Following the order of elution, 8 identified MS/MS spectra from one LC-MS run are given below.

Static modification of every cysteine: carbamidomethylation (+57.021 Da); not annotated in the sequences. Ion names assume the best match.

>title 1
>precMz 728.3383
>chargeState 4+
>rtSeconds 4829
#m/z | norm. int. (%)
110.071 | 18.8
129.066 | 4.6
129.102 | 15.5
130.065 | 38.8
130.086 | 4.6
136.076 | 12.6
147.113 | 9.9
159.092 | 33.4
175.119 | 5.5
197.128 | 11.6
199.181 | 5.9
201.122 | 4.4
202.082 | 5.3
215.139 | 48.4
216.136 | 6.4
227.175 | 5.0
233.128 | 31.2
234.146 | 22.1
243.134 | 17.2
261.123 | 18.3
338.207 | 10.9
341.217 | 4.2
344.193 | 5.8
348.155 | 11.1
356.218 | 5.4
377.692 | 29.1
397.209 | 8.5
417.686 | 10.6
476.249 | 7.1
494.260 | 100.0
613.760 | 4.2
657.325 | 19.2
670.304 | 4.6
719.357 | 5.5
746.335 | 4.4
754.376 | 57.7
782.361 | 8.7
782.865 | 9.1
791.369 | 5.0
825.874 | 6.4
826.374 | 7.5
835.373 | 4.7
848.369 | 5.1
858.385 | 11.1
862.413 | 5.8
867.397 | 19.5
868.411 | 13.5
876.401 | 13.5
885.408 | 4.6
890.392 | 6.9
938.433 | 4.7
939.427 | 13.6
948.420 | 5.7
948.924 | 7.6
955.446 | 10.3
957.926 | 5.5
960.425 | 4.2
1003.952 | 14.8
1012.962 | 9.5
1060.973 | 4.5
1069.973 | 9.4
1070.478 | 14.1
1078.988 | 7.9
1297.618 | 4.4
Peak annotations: 147.113 -> y1 +K, 234.146 -> y2 +S, 397.209 -> y3 +Y, 494.260 -> y4 +P, 657.325 -> y5 +Y, 754.376 -> y6 +P, 377.692 -> y6++, 955.446 -> y8 +SN, 243.134 -> b2 +EI, 356.218 -> b3 +I, 791.369 -> b13++, 885.408 -> b15++ +ST, 1078.988 -> b18++ +WSN, 129.102 -> y1-H2O, 130.086 -> y1-NH3, 216.136 -> y2-H2O, 476.249 -> y4-H2O, 938.433 -> y8-NH3, 338.207 -> b3-H2O, 1297.618 -> b11-H2O, 782.361 -> b13-H2O++, 825.874 -> b14-H2O++, 826.374 -> b14-NH3++, 876.401 -> b15-H2O++, 1012.962 -> b17-H2O++, 1069.973 -> b18-H2O++, 1070.478 -> b18-NH3++, 215.139 -> a2, 199.181 -> internal-II-CO, 202.082 -> internal-SN, 227.175 -> internal-II, 233.128 -> internal-PY-CO, 261.123 -> internal-PY, 341.217 -> internal-ILN, 348.155 -> internal-PYS, 110.071 -> imm. H, 136.076 -> imm. Y, 159.092 -> imm. W, 782.865 -> b13-H2O++ isotope
Proposed peptide: EIILNAHEEEHHESTWSNPYPYSK 99%

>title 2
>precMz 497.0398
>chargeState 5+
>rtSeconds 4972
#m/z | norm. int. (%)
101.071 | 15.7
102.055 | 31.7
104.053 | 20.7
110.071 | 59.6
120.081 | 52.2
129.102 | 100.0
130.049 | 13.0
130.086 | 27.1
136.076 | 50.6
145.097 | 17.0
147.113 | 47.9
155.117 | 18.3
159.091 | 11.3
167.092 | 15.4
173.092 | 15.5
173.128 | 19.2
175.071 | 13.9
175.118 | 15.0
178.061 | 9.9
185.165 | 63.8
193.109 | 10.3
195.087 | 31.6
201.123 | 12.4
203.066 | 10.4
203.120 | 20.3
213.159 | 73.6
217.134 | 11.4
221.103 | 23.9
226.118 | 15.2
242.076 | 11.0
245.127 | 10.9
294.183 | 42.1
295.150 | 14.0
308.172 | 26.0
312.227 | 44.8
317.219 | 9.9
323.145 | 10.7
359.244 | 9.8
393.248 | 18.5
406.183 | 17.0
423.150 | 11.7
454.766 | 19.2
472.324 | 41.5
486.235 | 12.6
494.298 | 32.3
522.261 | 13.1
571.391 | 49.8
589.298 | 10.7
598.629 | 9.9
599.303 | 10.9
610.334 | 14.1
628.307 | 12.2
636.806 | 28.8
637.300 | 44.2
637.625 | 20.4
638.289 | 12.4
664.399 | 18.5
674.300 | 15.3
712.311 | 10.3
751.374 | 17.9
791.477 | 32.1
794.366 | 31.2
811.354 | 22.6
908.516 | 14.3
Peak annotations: 147.113 -> y1 +K, 599.303 -> y4 +EWH, 406.183 -> y6++ +PD, 794.366 -> y12++, 637.300 -> y16+++, 213.159 -> b2 +VL, 312.227 -> b3 +V, 628.307 -> b17+++, 129.102 -> y1-H2O, 130.086 -> y1-NH3, 185.165 -> a2, 323.145 -> internal-GAGH, 102.055 -> imm. E, 104.053 -> imm. M, 110.071 -> imm. H, 136.076 -> imm. Y, 159.091 -> imm. W
Proposed peptide: VLVMEGAGHPCYLDKPDEWHK 90%

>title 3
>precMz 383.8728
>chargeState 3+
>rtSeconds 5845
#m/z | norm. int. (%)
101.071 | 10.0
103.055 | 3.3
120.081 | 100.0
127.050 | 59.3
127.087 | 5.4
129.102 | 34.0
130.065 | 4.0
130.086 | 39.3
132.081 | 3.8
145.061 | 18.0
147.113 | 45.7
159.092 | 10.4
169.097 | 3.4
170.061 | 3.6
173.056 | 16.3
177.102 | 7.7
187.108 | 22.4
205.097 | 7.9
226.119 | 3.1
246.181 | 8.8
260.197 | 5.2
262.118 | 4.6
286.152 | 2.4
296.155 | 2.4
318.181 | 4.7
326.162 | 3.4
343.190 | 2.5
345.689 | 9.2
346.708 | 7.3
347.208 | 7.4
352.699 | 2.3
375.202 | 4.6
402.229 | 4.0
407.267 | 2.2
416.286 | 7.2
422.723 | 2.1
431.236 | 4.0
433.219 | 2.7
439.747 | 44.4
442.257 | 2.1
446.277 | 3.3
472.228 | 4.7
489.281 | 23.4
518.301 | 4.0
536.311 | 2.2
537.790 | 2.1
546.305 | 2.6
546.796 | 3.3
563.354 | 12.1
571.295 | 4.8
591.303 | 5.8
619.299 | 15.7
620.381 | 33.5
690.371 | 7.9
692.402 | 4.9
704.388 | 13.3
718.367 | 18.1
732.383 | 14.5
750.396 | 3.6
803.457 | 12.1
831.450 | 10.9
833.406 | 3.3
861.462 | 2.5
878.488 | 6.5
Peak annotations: 147.113 -> y1 +K, 260.197 -> y2 +I, 407.267 -> y3 +F, 536.311 -> y4 +E, 692.402 -> y5 +R, 346.708 -> y5++, 878.488 -> y6 +W, 439.747 -> y6++, 489.281 -> y7++ +V, 546.796 -> y8++ +D, 173.056 -> b2 +GD, 129.102 -> y1-H2O, 130.086 -> y1-NH3, 518.301 -> y4-H2O, 861.462 -> y6-NH3, 431.236 -> y6-NH3++, 537.790 -> y8-H2O++, 145.061 -> a2, 286.152 -> internal-VW, 343.190 -> internal-WR, 433.219 -> internal-REF, 442.257 -> internal-VWR, 472.228 -> internal-WRE, 546.305 -> internal-REFI, 571.295 -> internal-VWRE, 619.299 -> internal-WREF, 120.081 -> imm. F, 159.092 -> imm. W
Proposed peptide: GDVWREFIK 99%

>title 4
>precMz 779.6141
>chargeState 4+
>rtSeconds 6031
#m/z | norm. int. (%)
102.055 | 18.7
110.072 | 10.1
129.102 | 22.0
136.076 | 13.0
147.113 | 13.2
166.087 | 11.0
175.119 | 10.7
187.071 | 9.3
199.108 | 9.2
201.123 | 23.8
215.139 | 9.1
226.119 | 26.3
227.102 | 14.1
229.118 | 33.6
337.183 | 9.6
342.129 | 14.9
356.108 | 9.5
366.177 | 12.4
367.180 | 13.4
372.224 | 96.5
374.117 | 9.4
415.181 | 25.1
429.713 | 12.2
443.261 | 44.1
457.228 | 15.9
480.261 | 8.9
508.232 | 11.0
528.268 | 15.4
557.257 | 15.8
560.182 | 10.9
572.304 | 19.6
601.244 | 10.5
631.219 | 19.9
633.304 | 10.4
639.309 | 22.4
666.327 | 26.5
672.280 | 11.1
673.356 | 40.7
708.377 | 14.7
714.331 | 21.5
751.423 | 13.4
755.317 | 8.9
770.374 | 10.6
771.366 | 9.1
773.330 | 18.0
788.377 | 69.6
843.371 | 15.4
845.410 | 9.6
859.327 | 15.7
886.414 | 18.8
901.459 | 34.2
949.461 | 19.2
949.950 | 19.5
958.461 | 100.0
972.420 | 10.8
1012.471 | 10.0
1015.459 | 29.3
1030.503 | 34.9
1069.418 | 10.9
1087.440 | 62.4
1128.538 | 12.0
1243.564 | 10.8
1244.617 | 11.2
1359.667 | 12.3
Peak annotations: 147.113 -> y1 +K, 372.224 -> y3 +PQ, 443.261 -> y4 +A, 572.304 -> y5 +E, 673.356 -> y6 +T, 337.183 -> y6++, 788.377 -> y7 +D, 901.459 -> y8 +I, 1030.503 -> y9 +E, 1359.667 -> y12 +DTI, 845.410 -> y15++ +DSK, 958.461 -> y17++ +PE, 639.309 -> y17+++, 229.118 -> b2 +ID, 457.228 -> b4 +LD, 528.268 -> b5 +A, 714.331 -> b7 +GE, 843.371 -> b8 +E, 972.420 -> b9 +E, 1087.440 -> b10 +D, 129.102 -> y1-H2O, 770.374 -> y7-H2O, 949.461 -> y17-H2O++, 949.950 -> y17-NH3++, 201.123 -> a2, 187.071 -> internal-DA, 199.108 -> internal-PE-CO, 215.139 -> internal-TI, 226.119 -> internal-PQ, 227.102 -> internal-PE, 342.129 -> internal-PED, 356.108 -> internal-EED-H2O, 374.117 -> internal-EED, 415.181 -> internal-DLDA, 557.257 -> internal-PEDSK, 672.280 -> internal-PEDSKD, 102.055 -> imm. E
Proposed peptide: IDLDAGEEEDIPEDSKDTIEIDTEAPQK 99%

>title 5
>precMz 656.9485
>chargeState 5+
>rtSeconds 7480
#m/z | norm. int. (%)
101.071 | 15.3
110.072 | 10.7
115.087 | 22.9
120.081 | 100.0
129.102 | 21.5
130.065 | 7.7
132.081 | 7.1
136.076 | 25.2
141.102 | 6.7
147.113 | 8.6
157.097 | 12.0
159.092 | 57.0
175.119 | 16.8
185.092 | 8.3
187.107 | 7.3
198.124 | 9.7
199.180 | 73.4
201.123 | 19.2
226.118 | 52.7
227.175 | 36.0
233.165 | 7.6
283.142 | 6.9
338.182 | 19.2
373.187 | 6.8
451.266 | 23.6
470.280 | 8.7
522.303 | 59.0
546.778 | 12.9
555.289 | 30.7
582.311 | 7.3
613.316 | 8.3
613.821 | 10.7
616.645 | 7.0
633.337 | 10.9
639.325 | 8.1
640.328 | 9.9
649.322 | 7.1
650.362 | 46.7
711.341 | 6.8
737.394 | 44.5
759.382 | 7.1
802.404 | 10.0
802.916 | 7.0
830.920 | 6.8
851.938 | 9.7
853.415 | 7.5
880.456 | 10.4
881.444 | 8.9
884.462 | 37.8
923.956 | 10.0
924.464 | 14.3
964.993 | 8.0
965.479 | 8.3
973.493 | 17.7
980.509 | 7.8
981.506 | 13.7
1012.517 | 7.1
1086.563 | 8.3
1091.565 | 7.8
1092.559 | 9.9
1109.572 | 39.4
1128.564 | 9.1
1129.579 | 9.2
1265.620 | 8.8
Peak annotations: 175.119 -> y1 +R, 338.182 -> y2 +Y, 451.266 -> y3 +I, 522.303 -> y4 +A, 650.362 -> y5 +Q, 737.394 -> y6 +S, 884.462 -> y7 +F, 1012.517 -> y8 +Q, 1109.572 -> y9 +P, 555.289 -> y9++, 227.175 -> b2 +IL, 470.280 -> b4 +WG, 633.337 -> y5-NH3, 1091.565 -> y9-H2O, 546.778 -> y9-NH3++, 1128.564 -> y19-NH3++, 199.180 -> a2, 198.124 -> internal-PQ-CO, 201.123 -> internal-VT, 226.118 -> internal-PQ, 283.142 -> internal-GPQ, 373.187 -> internal-PQF, 101.071 -> imm. Q, 110.072 -> imm. H, 120.081 -> imm. F, 136.076 -> imm. Y, 159.092 -> imm. W, 1092.559 -> y9-H2O isotope
Proposed peptide: ILWGPQLVTVHVKDENDQVPQFSQAIYR 90%

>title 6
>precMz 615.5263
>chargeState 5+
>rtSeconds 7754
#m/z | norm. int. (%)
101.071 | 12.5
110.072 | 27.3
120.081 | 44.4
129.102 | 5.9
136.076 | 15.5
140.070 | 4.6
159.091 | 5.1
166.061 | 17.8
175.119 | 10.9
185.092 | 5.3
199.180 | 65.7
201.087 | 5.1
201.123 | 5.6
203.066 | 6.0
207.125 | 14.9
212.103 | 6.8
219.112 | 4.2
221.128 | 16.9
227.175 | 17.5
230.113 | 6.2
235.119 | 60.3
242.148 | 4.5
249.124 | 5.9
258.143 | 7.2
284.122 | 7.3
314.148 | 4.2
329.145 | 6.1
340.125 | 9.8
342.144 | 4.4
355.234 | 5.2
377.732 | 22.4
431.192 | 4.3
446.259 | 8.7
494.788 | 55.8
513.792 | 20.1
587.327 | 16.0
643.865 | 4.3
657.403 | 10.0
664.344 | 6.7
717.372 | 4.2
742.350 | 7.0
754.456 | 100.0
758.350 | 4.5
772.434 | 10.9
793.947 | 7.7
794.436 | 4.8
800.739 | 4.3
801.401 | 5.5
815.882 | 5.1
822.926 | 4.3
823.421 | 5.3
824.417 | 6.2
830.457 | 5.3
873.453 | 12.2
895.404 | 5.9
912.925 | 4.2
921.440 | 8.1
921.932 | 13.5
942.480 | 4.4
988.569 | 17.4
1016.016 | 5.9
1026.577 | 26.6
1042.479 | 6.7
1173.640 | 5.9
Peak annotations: 175.119 -> y1 +R, 657.403 -> y6, 754.456 -> y7 +P, 377.732 -> y7++, 446.259 -> y8++ +H, 988.569 -> y9 +P, 494.788 -> y9++, 664.344 -> y12++ +HSD, 822.926 -> y15++ +GFI, 873.453 -> y16++ +T, 800.739 -> y21+++, 824.417 -> y22+++ +A, 227.175 -> b2 +LI, 355.234 -> b3 +Q, 942.480 -> b16++, 1026.577 -> b9-H2O, 1173.640 -> b10-H2O, 199.180 -> a2, 201.087 -> internal-AE, 203.066 -> internal-SD, 207.125 -> internal-PH-CO, 212.103 -> internal-QT-H2O, 219.112 -> internal-FA, 221.128 -> internal-TF-CO, 230.113 -> internal-QT, 235.119 -> internal-PH, 242.148 -> internal-IQ, 249.124 -> internal-TF, 329.145 -> internal-AEQ, 340.125 -> internal-HSD, 101.071 -> imm. Q, 110.072 -> imm. H, 120.081 -> imm. F, 823.421 -> y15++ isotope
Proposed peptide: LIQTFAEQIFHTGFIHSDPHPGNVLVR 99%

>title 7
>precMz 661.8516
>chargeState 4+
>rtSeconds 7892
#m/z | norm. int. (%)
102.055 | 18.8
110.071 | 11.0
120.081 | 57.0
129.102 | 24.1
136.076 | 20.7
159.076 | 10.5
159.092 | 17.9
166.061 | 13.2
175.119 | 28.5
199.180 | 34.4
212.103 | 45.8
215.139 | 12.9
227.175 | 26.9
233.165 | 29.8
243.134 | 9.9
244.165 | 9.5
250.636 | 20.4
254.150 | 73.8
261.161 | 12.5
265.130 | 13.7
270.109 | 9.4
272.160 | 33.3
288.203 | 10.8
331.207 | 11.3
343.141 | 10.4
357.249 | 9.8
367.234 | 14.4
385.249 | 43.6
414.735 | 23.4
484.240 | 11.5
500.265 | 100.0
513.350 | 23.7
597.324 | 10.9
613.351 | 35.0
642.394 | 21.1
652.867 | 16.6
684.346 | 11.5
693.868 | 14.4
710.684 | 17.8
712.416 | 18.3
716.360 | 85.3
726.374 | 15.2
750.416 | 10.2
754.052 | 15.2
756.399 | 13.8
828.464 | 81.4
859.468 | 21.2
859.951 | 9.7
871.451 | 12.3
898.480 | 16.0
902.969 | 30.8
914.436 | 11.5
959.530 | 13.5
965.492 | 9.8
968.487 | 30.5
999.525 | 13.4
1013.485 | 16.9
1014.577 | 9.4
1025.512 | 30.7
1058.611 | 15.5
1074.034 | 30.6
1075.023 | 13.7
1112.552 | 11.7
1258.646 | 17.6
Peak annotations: 175.119 -> y1 +R, 288.203 -> y2 +L, 513.350 -> y4 +KP, 642.394 -> y5 +E, 828.464 -> y6 +W, 414.735 -> y6++, 1014.577 -> y8 +SV, 750.416 -> y12++, 902.969 -> y15++ +SSM, 968.487 -> y16++ +M, 1025.512 -> y17++ +N, 1074.034 -> y18++ +P, 716.360 -> y18+++, 159.076 -> b2 +GT, 272.160 -> b3 +I, 385.249 -> b4 +L, 1258.646 -> b12, 693.868 -> b13++ +K, 754.052 -> b20+++, 254.150 -> b3-H2O, 367.234 -> b4-H2O, 244.165 -> a3, 357.249 -> a4, 199.180 -> internal-IL-CO, 212.103 -> internal-PN, 215.139 -> internal-TI, 227.175 -> internal-IL, 343.141 -> internal-PNM, 102.055 -> imm. E, 159.092 -> imm. W
Proposed peptide: GTILLPNMSSMLKDESVWEKPLR 99%
Another precursor seems to contribute: IFPGDTILETGEVIPPMR, 3+, precursor 662.35. Ions: 261.161 -> b2, 500.265 -> y4, 613.351 -> y5, 712.416 -> y6, 898.480 -> y8, 999.525 -> y9

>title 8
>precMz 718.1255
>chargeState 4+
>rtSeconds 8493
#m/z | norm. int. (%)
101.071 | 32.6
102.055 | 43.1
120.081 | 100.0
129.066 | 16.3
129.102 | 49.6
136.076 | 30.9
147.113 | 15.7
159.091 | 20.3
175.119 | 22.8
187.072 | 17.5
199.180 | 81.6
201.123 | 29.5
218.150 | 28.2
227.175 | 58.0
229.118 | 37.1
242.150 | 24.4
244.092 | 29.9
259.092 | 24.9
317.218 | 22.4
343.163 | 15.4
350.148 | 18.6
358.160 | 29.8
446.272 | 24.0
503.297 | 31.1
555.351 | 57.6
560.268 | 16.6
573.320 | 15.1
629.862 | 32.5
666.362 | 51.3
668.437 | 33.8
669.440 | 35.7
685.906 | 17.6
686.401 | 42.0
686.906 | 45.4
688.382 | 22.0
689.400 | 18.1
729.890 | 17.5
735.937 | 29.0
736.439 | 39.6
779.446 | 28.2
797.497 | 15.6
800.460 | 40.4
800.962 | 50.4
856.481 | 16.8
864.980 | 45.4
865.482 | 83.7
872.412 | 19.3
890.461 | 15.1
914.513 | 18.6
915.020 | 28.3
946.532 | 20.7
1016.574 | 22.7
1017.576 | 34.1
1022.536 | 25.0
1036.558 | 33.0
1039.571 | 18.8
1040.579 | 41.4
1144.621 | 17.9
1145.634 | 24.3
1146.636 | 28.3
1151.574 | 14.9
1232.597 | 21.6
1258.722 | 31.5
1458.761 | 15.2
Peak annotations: 147.113 -> y1 +K, 218.150 -> y2 +A, 317.218 -> y3 +V, 503.297 -> y4 +W, 666.362 -> y5 +Y, 779.446 -> y6 +L, 1022.536 -> y8 +DQ, 1151.574 -> y9 +E, 227.175 -> b2 +LI, 1458.761 -> b13, 729.890 -> b13++, 129.102 -> y1-H2O, 201.123 -> y2-NH3, 199.180 -> a2, 343.163 -> internal-IND, 560.268 -> internal-PFSLD, 101.071 -> imm. Q, 102.055 -> imm. E, 120.081 -> imm. F, 136.076 -> imm. Y, 159.091 -> imm. W
Proposed peptide: LIINDAMKPFSLDIFEDQLYWVAK 90%
Another precursor seems to contribute: KLEALLQGGEVEEVILQAEKELSLAR, 4+, precursor 717.15. Ions: 175.119 -> y1, 446.272 -> y4, 555.351 -> b5, 668.437 -> b6, 1016.574 -> y9, 1039.571 -> b10

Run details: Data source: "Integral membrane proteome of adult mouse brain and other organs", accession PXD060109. Sample species: Mus musculus. Label-free quantitative proteomics of integral membrane fractions from brain and other organs of adult wild-type mice, used to compare the abundance of calcium transport systems (PMCA, NCX, SERCA) across tissues. There is one run per tissue. Sample conditions: genotype: wild type; material: kidney; extract: integral membrane fraction (carbonate-extracted); time: adult. Digested with trypsin.